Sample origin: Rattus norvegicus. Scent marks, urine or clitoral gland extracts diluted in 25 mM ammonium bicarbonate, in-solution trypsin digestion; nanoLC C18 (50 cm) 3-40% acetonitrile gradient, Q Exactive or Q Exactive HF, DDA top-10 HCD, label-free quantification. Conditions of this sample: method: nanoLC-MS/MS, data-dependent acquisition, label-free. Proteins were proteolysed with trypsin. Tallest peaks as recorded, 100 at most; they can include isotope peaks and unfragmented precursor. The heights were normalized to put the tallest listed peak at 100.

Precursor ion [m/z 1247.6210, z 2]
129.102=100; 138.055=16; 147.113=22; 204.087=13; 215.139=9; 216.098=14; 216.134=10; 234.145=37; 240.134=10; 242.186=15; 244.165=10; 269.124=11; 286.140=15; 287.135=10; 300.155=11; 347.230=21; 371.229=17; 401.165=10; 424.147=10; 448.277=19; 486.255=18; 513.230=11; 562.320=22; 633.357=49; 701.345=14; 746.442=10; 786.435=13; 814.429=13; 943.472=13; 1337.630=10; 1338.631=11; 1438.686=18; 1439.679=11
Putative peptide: IKEDGTGIELTGTGSC[+57.0215]EIANTLSK
Estimated probability: 99%
Molecular formula: C103H176N28O41S | Theoretical neutral mass: 2493.2268 Da | Precursor mass error: +0.2 ppm | Matched intensity: 84% | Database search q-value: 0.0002 | Precursor neutral mass: 2493.227 Da | Stretches of unproven order: I1-K2, G5-G7, G12-E17
Assignments: 129.102 y1-H2O; 633.357 y6; 234.145 y2; 562.320 y5; 147.113 y1; 347.230 y3; 448.277 y4; 1438.686 y14; 486.255 b4; 371.229 b3; 242.186 b2; 701.345 b7; 216.098 internal NT; 814.429 b8; 943.472 b9; 786.435 a8; 1338.631 y13 iso1; 1439.679 y14 iso1; 269.124 internal ANT-H2O; 300.155 internal GIE; 287.135 internal ANT; 1337.630 y13; 746.442 y7; 216.134 y2-H2O; 215.139 internal LT